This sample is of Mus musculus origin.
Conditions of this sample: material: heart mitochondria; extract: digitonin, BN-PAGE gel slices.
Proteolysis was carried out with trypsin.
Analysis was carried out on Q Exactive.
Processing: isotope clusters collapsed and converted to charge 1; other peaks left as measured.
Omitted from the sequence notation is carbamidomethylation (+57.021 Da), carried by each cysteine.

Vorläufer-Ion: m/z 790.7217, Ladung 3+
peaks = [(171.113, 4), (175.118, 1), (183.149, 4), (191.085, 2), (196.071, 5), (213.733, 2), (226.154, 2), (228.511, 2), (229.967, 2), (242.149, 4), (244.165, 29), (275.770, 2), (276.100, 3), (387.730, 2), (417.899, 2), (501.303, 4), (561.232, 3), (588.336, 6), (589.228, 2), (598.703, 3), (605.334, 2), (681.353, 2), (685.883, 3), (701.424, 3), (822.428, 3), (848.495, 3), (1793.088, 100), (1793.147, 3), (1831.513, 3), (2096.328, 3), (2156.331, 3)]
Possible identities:
- VAM[Oxidation]QDATAQMAM[Oxidation]LQFISSGLPK: low, 50%
- VAM[Oxidation]QDATAQM[Oxidation]AMLQFISSGLPK: very low, 35%
The site of the modification is ambiguous.
Source protein: Aconitate hydratase, mitochondrial (Aco2, Q99KI0)
Position in protein: 96-117
Organism: Mus musculus
Peak identities, taking the likeliest candidate:
m/z 244.165: y2
m/z 501.303: y5
m/z 588.336: y6
m/z 701.424: y7
m/z 848.495: y8
m/z 171.113: b2
m/z 561.232: b5
m/z 226.154: y2-H2O
m/z 242.149: y5-H2O++